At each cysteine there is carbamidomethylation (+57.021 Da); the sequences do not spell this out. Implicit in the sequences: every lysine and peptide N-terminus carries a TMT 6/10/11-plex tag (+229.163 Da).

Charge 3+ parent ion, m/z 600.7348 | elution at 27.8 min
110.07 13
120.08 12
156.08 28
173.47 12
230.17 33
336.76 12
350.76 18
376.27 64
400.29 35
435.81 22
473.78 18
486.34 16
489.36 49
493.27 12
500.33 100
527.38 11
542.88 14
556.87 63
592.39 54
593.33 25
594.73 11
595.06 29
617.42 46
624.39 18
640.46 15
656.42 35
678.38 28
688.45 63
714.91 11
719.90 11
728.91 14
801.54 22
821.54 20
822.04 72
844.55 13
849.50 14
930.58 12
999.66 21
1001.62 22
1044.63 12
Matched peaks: tag ion at 230.17, b2^2+ at 350.76, y1 at 376.27, b3^2+ at 400.29, b4^2+ at 435.81, y2 at 489.36, b5^2+ at 500.33, b6^2+ at 556.87, b7^2+ at 592.39, p-H2O^3+ at 594.73, p-NH3^3+ at 595.06, y3 at 617.42, b8^2+ at 656.42, y4 at 688.45, y5 at 801.54, y6 at 930.58, b5 at 999.66, y7 at 1001.62
Candidate: KIVAELAQLK (very high, 99%)
Modifications: only the fixed ones | Formula: C75[13C]12H153N16[15N]3O20 | Calculated monoisotopic mass: 1799.1853 Da | Precursor error: -1.5 ppm | Matched intensity: 63% | Bond coverage: 8 of 9 | Protein: Sugar phosphate phosphatase (CTHT_0068600, G0SH40) | Protein positions: 57-66 | Order not shown by the fragments: K1-I2

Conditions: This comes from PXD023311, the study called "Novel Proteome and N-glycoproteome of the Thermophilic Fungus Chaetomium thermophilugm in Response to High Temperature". Origin (species): Thermochaetoides thermophila. Conditions of this sample: strain: CGMCC 3.17990; material: mycelium; medium: CCM medium; time: 3 days growth; temperature: 30, 50 and 55 °C mixed in one TMT set; fraction: 10. The proteins were cleaved with trypsin. Note that the data were acquired on Q Exactive Plus with HCD fragmentation.